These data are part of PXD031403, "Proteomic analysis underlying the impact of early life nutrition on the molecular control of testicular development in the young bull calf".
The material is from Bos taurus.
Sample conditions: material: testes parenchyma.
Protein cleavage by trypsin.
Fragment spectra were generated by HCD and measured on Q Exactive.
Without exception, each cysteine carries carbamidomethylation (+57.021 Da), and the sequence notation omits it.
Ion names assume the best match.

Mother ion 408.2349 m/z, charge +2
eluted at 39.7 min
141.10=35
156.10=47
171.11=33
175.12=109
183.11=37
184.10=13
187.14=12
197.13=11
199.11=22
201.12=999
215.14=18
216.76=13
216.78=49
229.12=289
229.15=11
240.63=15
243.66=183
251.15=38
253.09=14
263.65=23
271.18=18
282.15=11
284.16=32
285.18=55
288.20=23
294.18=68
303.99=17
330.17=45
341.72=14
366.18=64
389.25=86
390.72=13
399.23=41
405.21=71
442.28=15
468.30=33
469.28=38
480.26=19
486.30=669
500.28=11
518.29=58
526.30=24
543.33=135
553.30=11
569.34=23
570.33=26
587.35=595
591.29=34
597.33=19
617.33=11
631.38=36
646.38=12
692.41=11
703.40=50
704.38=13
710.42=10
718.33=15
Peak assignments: 175.12: y1 +R, 288.20: y2 +L, 389.25: y3 +T, 486.30: y4 +P, 243.66: y4++, 587.35: y5 +T, 294.18: y5++, 229.12: b2 +DI, 330.17: b3 +T, 271.18: y2-NH3, 468.30: y4-H2O, 469.28: y4-NH3, 569.34: y5-H2O, 570.33: y5-NH3, 285.18: y5-H2O++, 341.72: y6-H2O++, 201.12: a2, 399.23: prec-H2O++, 171.11: int(TP-CO), 187.14: int(IT-CO), 197.13: int(IT-H2O), 199.11: int(TP), 215.14: int(IT)
Sequences that fit:
#1 DITPTLR (confidence 95%)
Elemental formula: C35H62N10O12
Theoretical neutral mass: 814.4549 Da
Precursor mass error: +0.5 ppm
Backbone bonds with an ion: 5 of 6
Protein: Haptoglobin (HP, Q2TBU0)
Protein positions: 211-217
Organism: Bos taurus
Measured neutral mass: 814.455 Da